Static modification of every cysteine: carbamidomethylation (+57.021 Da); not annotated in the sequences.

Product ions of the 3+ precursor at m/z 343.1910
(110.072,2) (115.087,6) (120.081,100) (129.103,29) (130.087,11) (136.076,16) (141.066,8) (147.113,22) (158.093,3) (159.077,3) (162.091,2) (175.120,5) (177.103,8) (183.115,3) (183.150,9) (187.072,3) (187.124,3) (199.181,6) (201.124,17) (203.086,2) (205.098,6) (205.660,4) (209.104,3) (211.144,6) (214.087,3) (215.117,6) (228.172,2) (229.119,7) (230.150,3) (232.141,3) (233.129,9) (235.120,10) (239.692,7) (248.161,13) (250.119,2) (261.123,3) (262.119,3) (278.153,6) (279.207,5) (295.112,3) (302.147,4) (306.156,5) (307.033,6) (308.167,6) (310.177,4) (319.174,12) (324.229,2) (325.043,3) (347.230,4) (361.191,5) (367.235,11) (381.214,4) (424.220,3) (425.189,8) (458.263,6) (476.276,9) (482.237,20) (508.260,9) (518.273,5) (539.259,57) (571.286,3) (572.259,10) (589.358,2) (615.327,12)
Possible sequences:
- ADLLPHAYK (99%)
Modifications: none
Monoisotopic mass: 1026.5498 Da
Error: +1.3 ppm
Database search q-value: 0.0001
Protein match: N-acetyl-D-glucosamine kinase (100533207, E9JEH9)
Protein positions: 78-86
Measured neutral mass: 1026.551 Da
Stretches of unproven order: A1-D2
Ions assigned: 110.072 is H immonium, 129.103 is y1-H2O, 130.087 is y1-NH3, 136.076 is Y immonium, 147.113 is y1, 159.077 is a2, 187.072 is b2, 308.167 is y5++, 310.177 is y2, 381.214 is y3, 518.273 is y4, 615.327 is y5

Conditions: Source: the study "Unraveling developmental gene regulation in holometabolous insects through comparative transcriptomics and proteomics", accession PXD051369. The analysed material came from Bombyx mori. Sample details: material: whole animal; time: pupa, day 3 post-pupation; stage: pupa. Proteins were cut into peptides with trypsin. Acquisition details: instrument Orbitrap Exploris 480, fragmentation HCD.